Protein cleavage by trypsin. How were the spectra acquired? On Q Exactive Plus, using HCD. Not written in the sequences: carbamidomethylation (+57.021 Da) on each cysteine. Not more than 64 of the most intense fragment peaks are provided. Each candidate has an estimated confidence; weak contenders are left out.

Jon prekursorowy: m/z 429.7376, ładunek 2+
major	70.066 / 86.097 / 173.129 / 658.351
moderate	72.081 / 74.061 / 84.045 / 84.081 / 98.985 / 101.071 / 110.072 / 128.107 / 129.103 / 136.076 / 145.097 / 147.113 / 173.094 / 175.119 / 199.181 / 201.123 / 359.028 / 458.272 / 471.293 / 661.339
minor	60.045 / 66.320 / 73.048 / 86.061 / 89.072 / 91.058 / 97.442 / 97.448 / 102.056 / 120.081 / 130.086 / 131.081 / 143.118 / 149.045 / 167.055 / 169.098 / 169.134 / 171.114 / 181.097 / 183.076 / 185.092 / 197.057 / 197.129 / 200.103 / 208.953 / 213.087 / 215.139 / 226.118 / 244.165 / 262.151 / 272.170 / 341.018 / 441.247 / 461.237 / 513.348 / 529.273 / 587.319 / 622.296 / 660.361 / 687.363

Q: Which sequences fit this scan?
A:
* TVAEPVSR (confidence 98%)

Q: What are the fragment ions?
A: 60.045 [imm. S], 70.066 [imm. P], 72.081 [imm. V], 74.061 [a1], 84.045 [imm. E-H2O], 102.056 [imm. E], 143.118 [int VA-CO], 169.134 [int PV-CO], 171.114 [int VA], 173.129 [a2], 175.119 [y1], 197.129 [int PV], 201.123 [b2], 244.165 [a3], 262.151 [y2], 441.247 [y4-NH3], 458.272 [y4], 587.319 [y5], 658.351 [y6]

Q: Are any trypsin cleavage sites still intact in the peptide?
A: The peptide contains none.

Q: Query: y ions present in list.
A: y1, y2, y4, y5 and y6.

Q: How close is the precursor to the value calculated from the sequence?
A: Theoretical m/z 429.7376; mass error 0.0 ppm.